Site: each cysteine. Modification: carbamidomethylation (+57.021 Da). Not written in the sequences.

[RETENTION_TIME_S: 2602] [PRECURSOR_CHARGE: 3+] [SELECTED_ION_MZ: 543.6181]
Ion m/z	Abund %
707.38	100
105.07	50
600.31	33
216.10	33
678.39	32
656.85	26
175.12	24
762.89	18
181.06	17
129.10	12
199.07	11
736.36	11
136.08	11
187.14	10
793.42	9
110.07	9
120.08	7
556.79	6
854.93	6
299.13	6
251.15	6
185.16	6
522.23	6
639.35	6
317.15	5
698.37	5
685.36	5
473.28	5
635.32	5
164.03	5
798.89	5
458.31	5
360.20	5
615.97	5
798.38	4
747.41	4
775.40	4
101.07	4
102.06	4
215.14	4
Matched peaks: {"175.12": "y1+", "458.31": "y4+", "678.39": "y6+", "793.42": "y7+", "556.79": "y9++", "600.31": "y10++", "656.85": "y11++", "707.38": "y12++", "216.10": "b2+", "317.15": "b3+", "698.37": "y12-H2O++", "762.89": "y13-NH3++", "199.07": "b2-NH3+", "299.13": "b3-H2O+", "187.14": "int TL-CO", "215.14": "int TL", "522.23": "int SYRN[+0.9840]", "101.07": "Imm-Q", "136.08": "Imm-Y"}
Proposed peptide: SQTLSYRN[+0.9840]GYAIVR
Assignment confidence: almost certain, 99%
Other contenders: -
Mass error: +0.4 ppm; Share of listed intensity explained: 66%; Protein: EF-hand domain-containing protein 1 (EFHC1, Q5JVL4); Protein positions: 28-41; Taxon: Homo sapiens; Precursor neutral mass: 1627.832 Da

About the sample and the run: This sample is of Homo sapiens origin. The sample: material: ejaculated spermatozoa. The sample was digested using trypsin. Fragmentation by HCD.